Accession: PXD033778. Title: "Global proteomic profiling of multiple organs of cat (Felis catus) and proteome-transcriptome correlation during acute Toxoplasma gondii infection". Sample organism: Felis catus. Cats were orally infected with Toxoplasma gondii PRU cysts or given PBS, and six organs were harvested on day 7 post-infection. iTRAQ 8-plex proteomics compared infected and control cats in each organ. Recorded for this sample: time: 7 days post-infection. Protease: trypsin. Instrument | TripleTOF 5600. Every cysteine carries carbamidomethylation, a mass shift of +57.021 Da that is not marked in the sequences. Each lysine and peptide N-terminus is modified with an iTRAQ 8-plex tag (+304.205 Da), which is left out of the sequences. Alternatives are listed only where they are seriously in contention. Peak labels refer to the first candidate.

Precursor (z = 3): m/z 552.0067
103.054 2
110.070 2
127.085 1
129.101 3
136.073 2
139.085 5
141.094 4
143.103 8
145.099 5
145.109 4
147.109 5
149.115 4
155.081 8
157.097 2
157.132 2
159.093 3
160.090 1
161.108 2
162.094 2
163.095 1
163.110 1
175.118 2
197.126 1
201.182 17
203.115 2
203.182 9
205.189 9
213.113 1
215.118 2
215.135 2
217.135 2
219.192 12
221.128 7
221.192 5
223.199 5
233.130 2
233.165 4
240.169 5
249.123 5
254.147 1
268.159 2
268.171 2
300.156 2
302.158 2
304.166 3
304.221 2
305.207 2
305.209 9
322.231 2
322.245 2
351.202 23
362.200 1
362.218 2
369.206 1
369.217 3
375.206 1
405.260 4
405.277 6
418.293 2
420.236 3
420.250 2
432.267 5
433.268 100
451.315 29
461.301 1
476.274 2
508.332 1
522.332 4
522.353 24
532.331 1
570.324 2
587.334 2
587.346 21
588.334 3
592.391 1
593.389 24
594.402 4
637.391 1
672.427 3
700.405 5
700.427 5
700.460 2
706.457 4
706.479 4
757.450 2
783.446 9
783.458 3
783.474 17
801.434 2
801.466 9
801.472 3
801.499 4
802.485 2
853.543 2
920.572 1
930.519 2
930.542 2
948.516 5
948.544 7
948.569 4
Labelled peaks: 451.315 (y1+ +K); 522.353 (y2+ +A); 593.389 (y3+ +A); 706.479 (y4+ +I); 853.543 (y5+ +F); 433.268 (b1+ +Q); 587.346 (b3+ +PG); 700.427 (b4+ +I); 801.472 (b5+ +T); 948.544 (b6+ +F); 570.324 (b3-NH3+); 783.474 (b5-H2O+); 930.542 (b6-H2O+); 405.277 (a1+); 672.427 (a4+); 127.085 (internal-PG-CO); 155.081 (internal-PG); 221.128 (internal-TF-CO); 249.123 (internal-TF); 305.209 (tag ion)
Best match: QPGITFIAAK [firm]
Chemical formula: C63[13C]14H128N18[15N]2O19; Calculated mass: 1653.0075 Da; Error: -5.6 ppm; Observed mass: 1652.998 Da; Order taken from the database: P2-G3